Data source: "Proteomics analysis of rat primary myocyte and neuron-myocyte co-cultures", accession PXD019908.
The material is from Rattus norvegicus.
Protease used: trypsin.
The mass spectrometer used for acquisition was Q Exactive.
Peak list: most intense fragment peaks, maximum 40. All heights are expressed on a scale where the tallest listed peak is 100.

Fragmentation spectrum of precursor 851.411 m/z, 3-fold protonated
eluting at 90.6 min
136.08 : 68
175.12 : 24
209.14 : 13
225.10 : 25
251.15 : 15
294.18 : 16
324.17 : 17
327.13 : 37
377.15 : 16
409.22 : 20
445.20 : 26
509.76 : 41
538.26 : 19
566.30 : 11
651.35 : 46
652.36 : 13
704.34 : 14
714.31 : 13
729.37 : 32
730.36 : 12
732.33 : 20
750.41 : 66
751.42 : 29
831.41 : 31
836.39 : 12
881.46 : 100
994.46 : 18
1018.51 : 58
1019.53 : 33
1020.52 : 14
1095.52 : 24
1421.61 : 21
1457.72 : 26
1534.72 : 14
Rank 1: GSYSLSHVYTPNDIHMVLEYAR (prob. 99%)
Mods: none
Molecular formula: C114H170N30O35S
Calculated monoisotopic mass: 2551.2166 Da
Explained intensity: 84%
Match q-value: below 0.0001
Residues the ladder does not order: G1-H7, P11-D13, Y20-A21
Peak annotations:
- 136.08: imm Y
- 175.12: y1
- 225.10: internal SH
- 251.15: internal IH
- 324.17: internal SHV
- 327.13: internal PND
- 377.15: b4-H2O
- 409.22: y3
- 509.76: y8++
- 538.26: y4
- 566.30: y9++
- 651.35: y5
- 704.34: a7
- 714.31: b7-H2O
- 729.37: y12++
- 732.33: b7
- 750.41: y6
- 831.41: b8
- 836.39: b15++
- 881.46: y7
- 994.46: b9
- 1018.51: y8
- 1095.52: b10
- 1421.61: b13
- 1457.72: y12
- 1534.72: b14